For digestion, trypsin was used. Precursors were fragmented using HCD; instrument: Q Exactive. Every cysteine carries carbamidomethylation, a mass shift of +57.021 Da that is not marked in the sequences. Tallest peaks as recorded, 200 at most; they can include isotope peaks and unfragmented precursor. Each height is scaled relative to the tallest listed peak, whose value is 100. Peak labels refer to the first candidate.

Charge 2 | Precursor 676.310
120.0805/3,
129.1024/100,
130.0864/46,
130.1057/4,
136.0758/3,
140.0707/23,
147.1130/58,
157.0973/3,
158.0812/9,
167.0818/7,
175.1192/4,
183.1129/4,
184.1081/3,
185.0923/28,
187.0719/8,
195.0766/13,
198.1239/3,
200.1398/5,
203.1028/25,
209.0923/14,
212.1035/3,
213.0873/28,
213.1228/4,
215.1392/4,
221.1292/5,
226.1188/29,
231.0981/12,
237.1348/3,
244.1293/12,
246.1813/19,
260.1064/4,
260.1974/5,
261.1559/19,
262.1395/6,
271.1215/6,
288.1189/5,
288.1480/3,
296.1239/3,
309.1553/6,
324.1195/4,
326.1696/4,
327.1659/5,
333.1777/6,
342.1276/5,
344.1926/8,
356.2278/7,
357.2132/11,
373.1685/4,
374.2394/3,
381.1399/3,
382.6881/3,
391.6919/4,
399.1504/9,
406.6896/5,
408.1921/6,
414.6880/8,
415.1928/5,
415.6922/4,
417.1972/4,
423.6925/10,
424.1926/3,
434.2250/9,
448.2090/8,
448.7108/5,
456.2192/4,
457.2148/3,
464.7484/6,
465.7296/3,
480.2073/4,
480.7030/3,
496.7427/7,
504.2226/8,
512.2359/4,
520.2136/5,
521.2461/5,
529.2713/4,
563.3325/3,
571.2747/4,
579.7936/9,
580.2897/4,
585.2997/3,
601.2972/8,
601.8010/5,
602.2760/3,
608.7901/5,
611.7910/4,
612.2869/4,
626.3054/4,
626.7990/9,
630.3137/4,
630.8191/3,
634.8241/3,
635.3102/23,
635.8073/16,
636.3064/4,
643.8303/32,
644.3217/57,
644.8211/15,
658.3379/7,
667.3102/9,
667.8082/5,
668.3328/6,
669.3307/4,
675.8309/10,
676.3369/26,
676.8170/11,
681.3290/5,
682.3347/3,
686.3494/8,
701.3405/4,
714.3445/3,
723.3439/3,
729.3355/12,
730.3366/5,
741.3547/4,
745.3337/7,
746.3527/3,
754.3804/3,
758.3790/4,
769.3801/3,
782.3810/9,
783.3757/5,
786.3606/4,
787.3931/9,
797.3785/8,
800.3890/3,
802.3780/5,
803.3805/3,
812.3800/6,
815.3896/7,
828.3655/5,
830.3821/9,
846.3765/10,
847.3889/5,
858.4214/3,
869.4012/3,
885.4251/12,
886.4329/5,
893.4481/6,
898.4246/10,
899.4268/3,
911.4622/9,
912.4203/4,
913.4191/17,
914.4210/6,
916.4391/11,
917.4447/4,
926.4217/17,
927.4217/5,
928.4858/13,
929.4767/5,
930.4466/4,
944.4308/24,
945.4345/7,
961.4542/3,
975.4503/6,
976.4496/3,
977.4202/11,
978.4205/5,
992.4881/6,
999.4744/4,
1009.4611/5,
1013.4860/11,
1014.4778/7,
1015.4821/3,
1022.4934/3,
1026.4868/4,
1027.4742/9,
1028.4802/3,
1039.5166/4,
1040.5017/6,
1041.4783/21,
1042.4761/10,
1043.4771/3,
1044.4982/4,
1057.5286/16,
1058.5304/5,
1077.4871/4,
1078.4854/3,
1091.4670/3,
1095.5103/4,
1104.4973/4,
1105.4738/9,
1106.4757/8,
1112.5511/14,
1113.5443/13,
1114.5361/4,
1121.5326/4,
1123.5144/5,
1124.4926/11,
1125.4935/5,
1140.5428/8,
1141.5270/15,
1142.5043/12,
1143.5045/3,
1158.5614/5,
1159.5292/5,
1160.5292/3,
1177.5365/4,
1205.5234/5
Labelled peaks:
* 129.10 = y1-18
* 147.11 = y1
* 130.09 = y1-17
* 213.09 = b2-18
* 203.10 = a2
* 944.43 = b8
* 261.16 = y2
* 926.42 = b8-18
* 1057.53 = y9-64
* 928.49 = y8-64
* 231.10 = b2
* 244.13 = y2-17
* 916.44 = a8
* 579.79 = y10-64(2+)
* 787.39 = a7
* 1027.47 = b9-64
* 399.15 = b4-18
* 667.31 = prec-18(2+)
* 344.19 = y3-64
* 797.38 = b7-18
* 686.35 = b6
* 815.39 = b7
* 496.74 = y8(2+)
* 945.43 = b8 M+1
* 668.33 = b6-18
* 464.75 = y8-64(2+)
* 408.19 = y3
* 975.45 = y8-17
* 992.49 = y8
* 288.12 = int TEG
* 415.19 = int REE
* 520.21 = y4-17
* 342.13 = b3-18
* 1058.53 = y9-64 M+1
* 1205.52 = b10
* 927.42 = b8-18 M+1
* 667.81 = prec-18(2+) M+1
* 758.38 = y6-64
* 1121.53 = y9
* 917.44 = a8 M+1
* 612.29 = y10(2+) M+1
* 611.79 = y10(2+)
* 580.29 = y10-64(2+) M+1
* 130.11 = y1-18 M+1
* 1104.50 = y9-17
* 512.24 = b5-18
* 669.33 = b6-18 M+1
* 976.45 = y8-17 M+1
* 602.28 = y5-64
* 1091.47 = b9
* 1028.48 = b9-64 M+1
Best hit: ETEGLREEM[Oxidation]NK
Assignment confidence: very strong, 99%
Chemical formula: C53H90N16O23S
Calculated monoisotopic mass: 1350.6085 Da
Explained intensity: 36%
Bond coverage: 8 of 10
Observed mass: 1350.605 Da